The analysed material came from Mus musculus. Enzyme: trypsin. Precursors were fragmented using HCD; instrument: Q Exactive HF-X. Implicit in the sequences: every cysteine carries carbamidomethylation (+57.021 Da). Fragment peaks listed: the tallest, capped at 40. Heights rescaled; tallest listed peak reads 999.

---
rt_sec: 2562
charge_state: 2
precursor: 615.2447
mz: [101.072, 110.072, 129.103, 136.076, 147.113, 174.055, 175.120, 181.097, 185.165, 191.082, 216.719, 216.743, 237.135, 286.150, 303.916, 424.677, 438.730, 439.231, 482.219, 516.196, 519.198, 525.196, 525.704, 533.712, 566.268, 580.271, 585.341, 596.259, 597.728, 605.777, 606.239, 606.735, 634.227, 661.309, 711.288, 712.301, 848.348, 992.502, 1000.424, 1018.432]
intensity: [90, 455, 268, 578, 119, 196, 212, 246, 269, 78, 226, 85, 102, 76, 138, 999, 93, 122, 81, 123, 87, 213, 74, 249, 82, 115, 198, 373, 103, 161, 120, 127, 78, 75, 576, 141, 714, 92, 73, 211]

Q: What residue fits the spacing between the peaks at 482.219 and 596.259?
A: The gap is 114.040, which matches asparagine (N), residue mass 114.043.

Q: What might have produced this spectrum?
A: YW[Dioxidation]HDNCFR - 90%

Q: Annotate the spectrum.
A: 175.120 y1; 482.219 y3; 596.259 y4; 711.288 y5; 848.348 y6; 424.677 y6++; 533.712 y7++; 519.198 b3; 634.227 b4; 525.196 y7-NH3++; 606.239 parent-H2O++; 606.735 parent-NH3++; 110.072 imm H; 136.076 imm Y

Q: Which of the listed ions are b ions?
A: b3 and b4.